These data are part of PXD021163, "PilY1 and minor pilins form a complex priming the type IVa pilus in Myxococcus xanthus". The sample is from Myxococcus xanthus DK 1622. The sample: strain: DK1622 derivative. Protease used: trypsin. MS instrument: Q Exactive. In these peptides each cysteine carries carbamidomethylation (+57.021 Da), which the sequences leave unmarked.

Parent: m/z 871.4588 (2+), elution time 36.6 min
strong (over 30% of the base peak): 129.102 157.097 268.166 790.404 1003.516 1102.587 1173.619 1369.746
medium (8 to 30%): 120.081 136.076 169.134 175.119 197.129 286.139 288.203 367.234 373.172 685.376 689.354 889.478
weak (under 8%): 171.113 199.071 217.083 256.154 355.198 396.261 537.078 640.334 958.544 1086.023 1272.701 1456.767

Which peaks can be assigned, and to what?
129.102 a2 | 157.097 b2 | 169.134 internal PV-CO | 171.113 internal VA | 175.119 y1 | 197.129 internal PV | 199.071 internal ES-H2O | 217.083 internal ES | 268.166 internal PVA | 286.139 b3 | 288.203 y2 | 355.198 internal SPVA | 367.234 internal PVAV | 373.172 b4 | 640.334 b7 | 685.376 y14^2+ | 689.354 y7 | 790.404 y8 | 889.478 y9 | 1003.516 y10 | 1102.587 y11 | 1173.619 y12 | 1272.701 y13 | 1369.746 y14 | 1456.767 y15

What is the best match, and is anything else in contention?
GVESPVAVNVTGGSAELR
How sure: 99%

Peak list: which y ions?
y1, y2, y7, y8, y9, y10, y11, y12, y13, y14 and y15.

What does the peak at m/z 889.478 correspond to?
The ion observed at m/z 889.478 is y9. It represents the last 9 residues (VTGGSAELR), charge 1+.

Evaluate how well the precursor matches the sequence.
Against the calculated m/z of 871.4576, the error is +1.4 ppm.

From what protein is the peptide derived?
FG-GAP repeat protein (MXAN_5182, Q1D1Y8), residues 46 to 63.